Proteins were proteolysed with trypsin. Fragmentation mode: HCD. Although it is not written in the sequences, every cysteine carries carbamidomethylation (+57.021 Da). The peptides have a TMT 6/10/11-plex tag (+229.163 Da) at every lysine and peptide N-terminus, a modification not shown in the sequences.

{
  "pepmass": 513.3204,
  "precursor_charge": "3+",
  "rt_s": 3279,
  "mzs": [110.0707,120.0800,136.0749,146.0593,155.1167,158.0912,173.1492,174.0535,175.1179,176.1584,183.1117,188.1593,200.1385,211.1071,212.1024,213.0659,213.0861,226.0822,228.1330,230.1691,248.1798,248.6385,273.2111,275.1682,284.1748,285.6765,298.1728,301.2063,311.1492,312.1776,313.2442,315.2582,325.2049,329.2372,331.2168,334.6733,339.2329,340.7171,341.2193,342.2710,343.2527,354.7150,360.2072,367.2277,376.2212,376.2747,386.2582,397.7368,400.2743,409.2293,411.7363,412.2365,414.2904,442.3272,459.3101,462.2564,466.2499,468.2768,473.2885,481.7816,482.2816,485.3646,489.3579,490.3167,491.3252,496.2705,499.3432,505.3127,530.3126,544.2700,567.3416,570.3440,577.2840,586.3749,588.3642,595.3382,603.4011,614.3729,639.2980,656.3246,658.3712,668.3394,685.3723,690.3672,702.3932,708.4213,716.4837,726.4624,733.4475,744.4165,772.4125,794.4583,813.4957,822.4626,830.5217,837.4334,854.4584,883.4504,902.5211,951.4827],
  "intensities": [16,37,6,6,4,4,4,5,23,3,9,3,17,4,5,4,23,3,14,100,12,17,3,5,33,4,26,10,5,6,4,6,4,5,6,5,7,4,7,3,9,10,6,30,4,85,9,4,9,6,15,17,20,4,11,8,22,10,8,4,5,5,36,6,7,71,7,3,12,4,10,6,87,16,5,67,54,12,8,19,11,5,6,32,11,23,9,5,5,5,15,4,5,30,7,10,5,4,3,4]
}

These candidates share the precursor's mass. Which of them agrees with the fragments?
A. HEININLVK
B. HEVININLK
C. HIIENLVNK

Answer: B, HEVININLK.

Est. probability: 0.99
Interpreted peaks:
immonium H 110.07
cleaved tag 230.17
b2++ 248.64
b3++ 298.17
a1 339.23
int. INI 341.22
b4++ 354.72
b1 367.23
y1 376.27
b5++ 411.74
b6++ 468.28
y2 489.36
b2 496.27
a3 567.34
b3 595.34
y3 603.40
b4 708.42
y4 716.48
y5-NH3 813.50
b5 822.46
y5 830.52